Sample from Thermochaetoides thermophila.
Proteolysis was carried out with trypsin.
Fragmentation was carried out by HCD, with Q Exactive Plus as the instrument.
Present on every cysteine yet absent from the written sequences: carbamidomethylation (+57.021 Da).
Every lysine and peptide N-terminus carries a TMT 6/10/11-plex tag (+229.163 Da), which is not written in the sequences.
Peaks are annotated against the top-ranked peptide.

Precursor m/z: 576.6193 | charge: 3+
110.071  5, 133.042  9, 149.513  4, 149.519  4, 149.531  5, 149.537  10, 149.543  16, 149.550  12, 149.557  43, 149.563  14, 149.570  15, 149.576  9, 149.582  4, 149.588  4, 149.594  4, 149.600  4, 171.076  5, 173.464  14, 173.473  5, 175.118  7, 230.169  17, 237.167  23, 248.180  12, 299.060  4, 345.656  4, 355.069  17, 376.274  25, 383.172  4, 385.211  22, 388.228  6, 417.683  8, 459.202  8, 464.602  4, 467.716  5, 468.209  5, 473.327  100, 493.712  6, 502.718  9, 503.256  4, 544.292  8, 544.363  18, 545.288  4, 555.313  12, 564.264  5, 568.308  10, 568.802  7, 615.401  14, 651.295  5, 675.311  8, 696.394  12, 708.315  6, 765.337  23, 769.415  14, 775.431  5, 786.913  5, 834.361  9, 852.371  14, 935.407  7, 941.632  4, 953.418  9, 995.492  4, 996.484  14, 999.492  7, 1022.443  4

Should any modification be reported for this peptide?
Modifications to report: none.

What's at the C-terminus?
Lysine (K).

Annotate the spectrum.
376.274 is y(1), 473.327 is y(2), 237.167 is y(2)++, 544.363 is y(3), 615.401 is y(4), 775.431 is y(5), 564.264 is b(3), 651.295 is b(4), 708.315 is b(5), 765.337 is b(6), 852.371 is b(7), 953.418 is b(8), 834.361 is b(7)-H2O, 935.407 is b(8)-H2O, 133.042 is imm. C(cam), 230.169 is whole tag

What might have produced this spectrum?
- CSSSGGSTCAAPK | 0.99

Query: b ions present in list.
b3, b4, b5, b6, b7 and b8.

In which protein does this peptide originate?
SH3b domain-containing protein (CTHT_0004310, G0RZV2, Chaetomium thermophilum), residues 91 to 103.